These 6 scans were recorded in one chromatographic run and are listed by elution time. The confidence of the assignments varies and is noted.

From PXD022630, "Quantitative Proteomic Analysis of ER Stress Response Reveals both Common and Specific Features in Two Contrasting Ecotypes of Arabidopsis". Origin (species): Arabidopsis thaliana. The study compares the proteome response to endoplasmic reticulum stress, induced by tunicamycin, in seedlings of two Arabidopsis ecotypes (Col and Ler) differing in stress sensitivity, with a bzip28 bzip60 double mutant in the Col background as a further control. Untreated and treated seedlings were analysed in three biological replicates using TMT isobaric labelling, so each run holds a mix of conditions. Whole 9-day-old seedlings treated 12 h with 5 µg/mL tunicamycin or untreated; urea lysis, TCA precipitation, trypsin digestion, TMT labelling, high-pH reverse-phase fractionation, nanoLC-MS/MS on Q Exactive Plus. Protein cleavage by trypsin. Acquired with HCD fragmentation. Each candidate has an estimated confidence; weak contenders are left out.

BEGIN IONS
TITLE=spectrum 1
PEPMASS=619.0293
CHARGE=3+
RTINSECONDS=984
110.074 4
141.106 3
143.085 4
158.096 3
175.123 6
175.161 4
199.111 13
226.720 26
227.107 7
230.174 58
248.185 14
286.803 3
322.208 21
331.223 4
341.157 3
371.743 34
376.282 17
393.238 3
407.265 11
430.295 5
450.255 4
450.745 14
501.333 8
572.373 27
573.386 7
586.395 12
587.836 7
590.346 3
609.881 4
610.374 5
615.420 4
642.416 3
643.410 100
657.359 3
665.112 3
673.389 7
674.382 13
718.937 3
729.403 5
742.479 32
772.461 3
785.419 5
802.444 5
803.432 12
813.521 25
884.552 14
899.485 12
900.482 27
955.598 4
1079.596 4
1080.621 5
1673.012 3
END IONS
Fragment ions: none
Possible identities: no peptide assigned

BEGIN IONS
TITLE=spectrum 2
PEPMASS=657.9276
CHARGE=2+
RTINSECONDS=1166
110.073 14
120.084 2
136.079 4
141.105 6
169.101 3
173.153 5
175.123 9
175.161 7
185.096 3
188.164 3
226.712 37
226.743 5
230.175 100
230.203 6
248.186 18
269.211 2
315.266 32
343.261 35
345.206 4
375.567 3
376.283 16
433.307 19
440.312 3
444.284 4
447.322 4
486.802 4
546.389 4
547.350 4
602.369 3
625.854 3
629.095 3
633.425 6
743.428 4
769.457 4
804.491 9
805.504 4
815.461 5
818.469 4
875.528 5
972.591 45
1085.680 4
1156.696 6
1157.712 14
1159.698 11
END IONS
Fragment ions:
ion	m/z
tag ion	230.18
a1	315.27
b1	343.26
y1	376.28
y2	433.31
b2	440.31
y8^2	486.80
y3	546.39
y4	633.43
b6	769.46
y6	804.49
y6 isotope	805.50
y7	875.53
y8	972.59
Possible identities:
#1 [TMT6plex]-LPAGNSLGK[TMT6plex], 95%
Monoisotopic mass: 1313.8073 Da
Bonds covered: 7 of 8
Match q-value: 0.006

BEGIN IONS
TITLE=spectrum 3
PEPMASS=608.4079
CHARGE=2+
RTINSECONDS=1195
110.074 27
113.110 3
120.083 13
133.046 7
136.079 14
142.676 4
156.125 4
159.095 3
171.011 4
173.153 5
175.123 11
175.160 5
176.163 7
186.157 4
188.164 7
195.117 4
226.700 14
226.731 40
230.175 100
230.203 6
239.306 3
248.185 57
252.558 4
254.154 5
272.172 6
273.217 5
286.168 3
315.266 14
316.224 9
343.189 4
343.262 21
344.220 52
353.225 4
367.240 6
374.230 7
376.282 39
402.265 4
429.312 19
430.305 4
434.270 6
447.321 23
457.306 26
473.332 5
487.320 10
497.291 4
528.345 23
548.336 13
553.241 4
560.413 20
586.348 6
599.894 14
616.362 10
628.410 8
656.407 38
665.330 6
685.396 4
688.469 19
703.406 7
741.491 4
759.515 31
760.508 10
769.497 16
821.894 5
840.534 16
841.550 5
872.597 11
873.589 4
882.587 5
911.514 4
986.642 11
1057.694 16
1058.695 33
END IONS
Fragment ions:
ion	m/z
tag ion	230.18
a1	316.22
b1	344.22
y1	376.28
a2	429.31
y2	447.32
b2	457.31
b3	528.35
y3	560.41
parent-17^2	599.89
a4	628.41
b4	656.41
y4	688.47
a5	741.49
y5	759.52
y5 isotope	760.51
b5	769.50
b6	840.53
b6 isotope	841.55
y6	872.60
y6 isotope	873.59
Possible identities:
#1 [TMT6plex]-NIAQLAK[TMT6plex], 95%
Monoisotopic mass: 1214.7753 Da
Bonds covered: 6 of 6
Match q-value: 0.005

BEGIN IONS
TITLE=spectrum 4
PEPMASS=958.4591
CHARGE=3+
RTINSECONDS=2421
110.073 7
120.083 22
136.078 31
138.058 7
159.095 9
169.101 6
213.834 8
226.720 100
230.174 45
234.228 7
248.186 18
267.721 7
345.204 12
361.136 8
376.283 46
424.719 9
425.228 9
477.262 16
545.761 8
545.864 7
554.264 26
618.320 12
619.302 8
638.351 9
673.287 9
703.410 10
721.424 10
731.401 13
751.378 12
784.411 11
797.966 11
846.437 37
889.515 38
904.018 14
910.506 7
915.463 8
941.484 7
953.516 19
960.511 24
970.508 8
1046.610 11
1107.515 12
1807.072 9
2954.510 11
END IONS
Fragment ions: none
Possible identities: unassigned

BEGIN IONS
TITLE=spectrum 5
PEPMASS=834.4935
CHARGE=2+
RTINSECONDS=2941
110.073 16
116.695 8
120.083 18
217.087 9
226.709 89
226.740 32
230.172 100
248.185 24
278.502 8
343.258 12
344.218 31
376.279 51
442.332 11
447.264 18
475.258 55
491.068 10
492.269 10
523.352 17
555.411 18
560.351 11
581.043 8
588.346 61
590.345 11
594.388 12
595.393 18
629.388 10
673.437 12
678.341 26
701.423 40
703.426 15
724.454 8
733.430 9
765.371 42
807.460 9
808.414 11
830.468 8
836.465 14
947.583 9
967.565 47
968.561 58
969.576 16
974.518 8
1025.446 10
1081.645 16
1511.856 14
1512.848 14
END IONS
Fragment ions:
ion	m/z
F immonium	120.08
tag ion	230.17
b1	344.22
y1	376.28
a2	447.26
b2	475.26
y2	523.35
a3	560.35
b3	588.35
y3	594.39
a4	673.44
b4	701.42
y6	967.57
Possible identities:
#1 [TMT6plex]-NMLLPFEAFK[TMT6plex], 95%
Monoisotopic mass: 1666.9522 Da
Bonds covered: 7 of 9
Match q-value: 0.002

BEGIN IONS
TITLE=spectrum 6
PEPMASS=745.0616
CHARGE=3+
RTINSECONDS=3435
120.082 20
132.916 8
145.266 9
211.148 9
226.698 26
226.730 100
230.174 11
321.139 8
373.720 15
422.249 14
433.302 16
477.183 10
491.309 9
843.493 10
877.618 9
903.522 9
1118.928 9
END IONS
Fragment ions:
ion	m/z
F immonium	120.08
tag ion	230.17
b2	321.14
y5^2	373.72
y6^2	422.25
y2	433.30
b4-18	477.18
y6	843.49
Possible identities:
#1 [Acetyl]-MFSSMQILPLEAPPTDGK[TMT6plex], 60%